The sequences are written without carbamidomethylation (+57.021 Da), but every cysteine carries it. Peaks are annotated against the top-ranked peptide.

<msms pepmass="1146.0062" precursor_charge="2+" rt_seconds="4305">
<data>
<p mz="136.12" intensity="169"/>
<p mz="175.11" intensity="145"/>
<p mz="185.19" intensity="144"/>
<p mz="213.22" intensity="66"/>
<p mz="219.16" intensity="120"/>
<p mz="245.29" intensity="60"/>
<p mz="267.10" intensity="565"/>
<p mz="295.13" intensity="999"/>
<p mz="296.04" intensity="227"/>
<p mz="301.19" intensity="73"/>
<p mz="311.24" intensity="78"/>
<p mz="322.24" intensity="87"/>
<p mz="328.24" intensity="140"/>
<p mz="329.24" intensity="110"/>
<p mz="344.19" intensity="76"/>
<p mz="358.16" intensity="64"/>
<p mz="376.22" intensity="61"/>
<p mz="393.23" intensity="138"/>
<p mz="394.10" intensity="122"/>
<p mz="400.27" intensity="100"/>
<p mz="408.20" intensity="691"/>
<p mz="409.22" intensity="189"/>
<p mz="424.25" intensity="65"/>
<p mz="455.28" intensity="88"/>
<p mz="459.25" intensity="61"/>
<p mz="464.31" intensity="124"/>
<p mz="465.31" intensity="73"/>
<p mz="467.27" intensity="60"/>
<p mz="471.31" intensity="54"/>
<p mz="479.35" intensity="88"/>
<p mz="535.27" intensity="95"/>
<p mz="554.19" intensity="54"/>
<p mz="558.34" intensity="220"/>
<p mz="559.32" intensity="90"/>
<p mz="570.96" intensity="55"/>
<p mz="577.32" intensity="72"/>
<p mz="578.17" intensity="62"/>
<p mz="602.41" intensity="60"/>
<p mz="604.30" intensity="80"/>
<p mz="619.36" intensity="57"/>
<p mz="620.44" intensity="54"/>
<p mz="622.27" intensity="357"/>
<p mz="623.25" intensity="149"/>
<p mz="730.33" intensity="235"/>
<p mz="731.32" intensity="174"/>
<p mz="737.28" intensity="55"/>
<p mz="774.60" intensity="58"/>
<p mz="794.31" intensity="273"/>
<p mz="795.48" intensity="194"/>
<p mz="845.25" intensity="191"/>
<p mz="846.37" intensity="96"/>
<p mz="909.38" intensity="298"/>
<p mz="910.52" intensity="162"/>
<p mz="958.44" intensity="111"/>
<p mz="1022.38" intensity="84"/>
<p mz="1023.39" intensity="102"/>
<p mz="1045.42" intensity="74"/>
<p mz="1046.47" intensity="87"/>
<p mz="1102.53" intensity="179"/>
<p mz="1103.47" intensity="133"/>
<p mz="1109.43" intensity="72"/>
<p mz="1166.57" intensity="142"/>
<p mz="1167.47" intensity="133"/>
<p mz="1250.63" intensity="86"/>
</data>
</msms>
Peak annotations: 175.11 y1, 267.10 a2, 295.13 b2, 322.24 y2, 376.22 y3-17, 393.23 y3, 408.20 b3, 409.22 b3 M+1, 464.31 y4, 479.35 a4, 535.27 y5, 622.27 y6 or b5, 737.28 y7, 794.31 y8, 909.38 y9, 910.52 y9 M+1, 1022.38 y10, 1109.43 y11, 1166.57 y12, 1167.47 y12 M+1
First choice: YMLVDGQGNFGSIDGDSAAAM[Oxidation]R, probability 99%
PTMs: oxidation on M21; Molecular formula: C95H147N27O35S2; Monoisotopic mass: 2289.9994 Da; Cleavages seen: 13 of 21; Neutral mass: 2289.998 Da

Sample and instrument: The sample: organism: Salmonella enterica serovar Typhimurium; material: cells; medium: M9CA medium with glucose. The digest was prepared with trypsin. The measurements were made on Orbitrap Fusion Lumos. Fragment masses are of low resolution, good to about 0.5 m/z.